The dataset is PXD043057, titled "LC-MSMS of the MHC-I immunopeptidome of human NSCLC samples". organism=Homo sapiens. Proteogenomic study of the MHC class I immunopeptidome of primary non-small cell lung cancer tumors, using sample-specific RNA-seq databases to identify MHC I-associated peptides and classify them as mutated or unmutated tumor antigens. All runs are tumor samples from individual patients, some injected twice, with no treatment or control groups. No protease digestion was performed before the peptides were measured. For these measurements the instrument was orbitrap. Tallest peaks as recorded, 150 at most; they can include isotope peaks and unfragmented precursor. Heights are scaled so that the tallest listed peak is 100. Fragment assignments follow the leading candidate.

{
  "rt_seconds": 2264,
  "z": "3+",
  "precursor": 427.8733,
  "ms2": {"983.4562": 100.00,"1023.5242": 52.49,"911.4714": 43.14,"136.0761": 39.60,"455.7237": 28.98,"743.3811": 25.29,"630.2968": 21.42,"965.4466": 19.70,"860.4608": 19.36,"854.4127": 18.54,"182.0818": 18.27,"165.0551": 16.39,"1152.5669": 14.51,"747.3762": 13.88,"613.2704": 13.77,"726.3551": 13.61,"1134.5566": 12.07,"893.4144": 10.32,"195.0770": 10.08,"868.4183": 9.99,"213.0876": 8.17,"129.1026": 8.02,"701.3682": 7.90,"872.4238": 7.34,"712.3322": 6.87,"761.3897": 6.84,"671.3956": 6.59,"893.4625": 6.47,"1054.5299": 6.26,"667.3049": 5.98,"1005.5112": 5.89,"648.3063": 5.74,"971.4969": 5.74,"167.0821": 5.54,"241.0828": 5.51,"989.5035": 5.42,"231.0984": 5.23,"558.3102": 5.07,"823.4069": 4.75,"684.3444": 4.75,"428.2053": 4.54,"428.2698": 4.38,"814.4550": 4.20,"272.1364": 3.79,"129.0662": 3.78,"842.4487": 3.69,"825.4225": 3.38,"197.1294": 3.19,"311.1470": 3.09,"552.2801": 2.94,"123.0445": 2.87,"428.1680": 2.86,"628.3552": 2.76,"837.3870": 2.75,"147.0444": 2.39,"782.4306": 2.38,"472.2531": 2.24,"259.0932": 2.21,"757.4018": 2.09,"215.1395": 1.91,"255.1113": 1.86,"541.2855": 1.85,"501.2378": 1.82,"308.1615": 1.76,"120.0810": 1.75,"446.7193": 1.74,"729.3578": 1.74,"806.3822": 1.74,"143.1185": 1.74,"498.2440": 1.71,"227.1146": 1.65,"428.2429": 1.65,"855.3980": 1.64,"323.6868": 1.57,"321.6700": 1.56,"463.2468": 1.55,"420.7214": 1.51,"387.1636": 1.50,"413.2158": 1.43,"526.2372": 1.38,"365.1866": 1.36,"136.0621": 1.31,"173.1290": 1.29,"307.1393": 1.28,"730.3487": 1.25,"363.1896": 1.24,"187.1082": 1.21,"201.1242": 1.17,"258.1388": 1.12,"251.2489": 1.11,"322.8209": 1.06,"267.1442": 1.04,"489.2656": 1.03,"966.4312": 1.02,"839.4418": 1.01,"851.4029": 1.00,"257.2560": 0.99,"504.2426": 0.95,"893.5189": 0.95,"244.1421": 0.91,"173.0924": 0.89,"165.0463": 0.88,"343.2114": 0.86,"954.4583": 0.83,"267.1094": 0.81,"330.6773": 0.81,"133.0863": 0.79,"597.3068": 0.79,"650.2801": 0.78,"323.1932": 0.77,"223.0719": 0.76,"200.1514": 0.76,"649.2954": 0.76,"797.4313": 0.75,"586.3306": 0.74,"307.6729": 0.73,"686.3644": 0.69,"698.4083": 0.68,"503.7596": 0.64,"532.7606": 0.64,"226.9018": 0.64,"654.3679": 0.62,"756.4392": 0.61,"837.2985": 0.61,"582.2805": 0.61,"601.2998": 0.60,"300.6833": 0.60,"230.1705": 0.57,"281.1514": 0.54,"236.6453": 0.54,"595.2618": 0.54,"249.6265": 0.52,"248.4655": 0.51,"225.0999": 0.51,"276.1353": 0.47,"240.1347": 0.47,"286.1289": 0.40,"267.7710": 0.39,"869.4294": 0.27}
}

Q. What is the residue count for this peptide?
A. It contains 10 residues.

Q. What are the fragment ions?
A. {"182.0818": "y1 +Y", "281.1514": "y2 +V", "552.2801": "y4 +RD", "667.3049": "y5 +D", "823.4069": "y6 +R", "455.7237": "y7²⁺ +S", "1023.5242": "y8 +L", "1152.5669": "y9 +E", "259.0932": "b2 +EE", "308.1615": "b5²⁺ +LSR", "501.2378": "b8²⁺ +DRD", "649.2954": "y5-H2O", "650.2801": "y5-NH3", "806.3822": "y6-NH3", "893.4144": "y7-NH3", "446.7193": "y7-H2O²⁺", "1005.5112": "y8-H2O", "1134.5566": "y9-H2O", "241.0828": "b2-H2O", "597.3068": "b5-H2O", "712.3322": "b6-H2O", "983.4562": "b8-H2O", "231.0984": "a2", "173.1290": "int. LS-CO", "201.1242": "int. LS", "244.1421": "int. SR", "272.1364": "int. RD", "387.1636": "int. DRD", "472.2531": "int. LSRD", "136.0761": "Y immonium"}

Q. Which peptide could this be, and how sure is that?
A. EELSRDRDVY
Match confidence: near certain